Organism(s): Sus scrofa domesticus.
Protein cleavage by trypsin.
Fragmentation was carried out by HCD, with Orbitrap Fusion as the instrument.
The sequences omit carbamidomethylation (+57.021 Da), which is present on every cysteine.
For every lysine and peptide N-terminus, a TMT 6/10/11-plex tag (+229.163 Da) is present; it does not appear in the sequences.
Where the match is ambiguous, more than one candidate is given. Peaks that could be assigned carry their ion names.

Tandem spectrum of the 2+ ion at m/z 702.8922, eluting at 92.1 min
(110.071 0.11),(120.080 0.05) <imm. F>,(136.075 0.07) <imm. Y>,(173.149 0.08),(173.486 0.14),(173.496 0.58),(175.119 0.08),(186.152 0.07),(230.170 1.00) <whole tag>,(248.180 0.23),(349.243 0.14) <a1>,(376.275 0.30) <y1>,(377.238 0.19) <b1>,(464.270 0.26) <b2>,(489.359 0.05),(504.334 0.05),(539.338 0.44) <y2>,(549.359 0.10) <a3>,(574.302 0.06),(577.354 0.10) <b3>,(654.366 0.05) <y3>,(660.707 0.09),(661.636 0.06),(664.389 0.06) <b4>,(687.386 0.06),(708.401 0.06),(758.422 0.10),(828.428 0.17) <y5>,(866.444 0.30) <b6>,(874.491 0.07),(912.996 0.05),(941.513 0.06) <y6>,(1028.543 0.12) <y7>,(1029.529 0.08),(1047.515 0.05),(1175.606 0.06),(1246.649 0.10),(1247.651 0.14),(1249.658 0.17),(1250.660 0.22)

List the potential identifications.
FSISSDYK
How sure: very strong, 99%

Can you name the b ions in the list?
b1, b2, b3, b4 and b6.

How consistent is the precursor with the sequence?
Taking 702.8924 as the calculated m/z, the error equals -0.3 ppm.